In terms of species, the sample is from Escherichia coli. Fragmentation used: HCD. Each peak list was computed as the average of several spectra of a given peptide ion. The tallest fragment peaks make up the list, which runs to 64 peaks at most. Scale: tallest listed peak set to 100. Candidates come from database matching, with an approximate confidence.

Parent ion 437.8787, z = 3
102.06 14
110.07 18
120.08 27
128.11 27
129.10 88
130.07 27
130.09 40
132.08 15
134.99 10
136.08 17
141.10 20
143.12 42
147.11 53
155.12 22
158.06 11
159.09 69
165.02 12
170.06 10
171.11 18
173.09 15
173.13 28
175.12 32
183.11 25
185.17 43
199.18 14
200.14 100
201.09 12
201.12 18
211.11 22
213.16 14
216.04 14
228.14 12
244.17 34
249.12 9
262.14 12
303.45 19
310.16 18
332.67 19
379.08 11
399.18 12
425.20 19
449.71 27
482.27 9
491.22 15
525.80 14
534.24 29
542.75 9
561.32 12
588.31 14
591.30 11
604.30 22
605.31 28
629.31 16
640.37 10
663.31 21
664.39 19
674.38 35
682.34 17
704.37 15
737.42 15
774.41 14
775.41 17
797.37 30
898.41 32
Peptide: NIWTN[+0.9840]EKYDK (firm)
Molecular formula: C59H86N14O20; Monoisotopic mass: 1310.6143 Da; Explained intensity: 42%; Order not fixed by the main ion series: N1-I2, E6-K7
Peak assignments: 200.14: a(2) | 129.10: y(1)-18 | 159.09: immonium W | 147.11: y(1) | 130.09: y(1)-17 | 898.41: y(7) | 797.37: y(6) | 534.24: y(8)-17^2+ | 449.71: y(7)^2+ | 211.11: b(2)-17 | 332.67: y(5)-18^2+ | 425.20: y(3) | 682.34: y(5) | 136.08: immonium Y | 102.06: immonium E | 228.14: b(2) | 262.14: y(2) | 399.18: y(6)^2+ | 542.75: y(8)^2+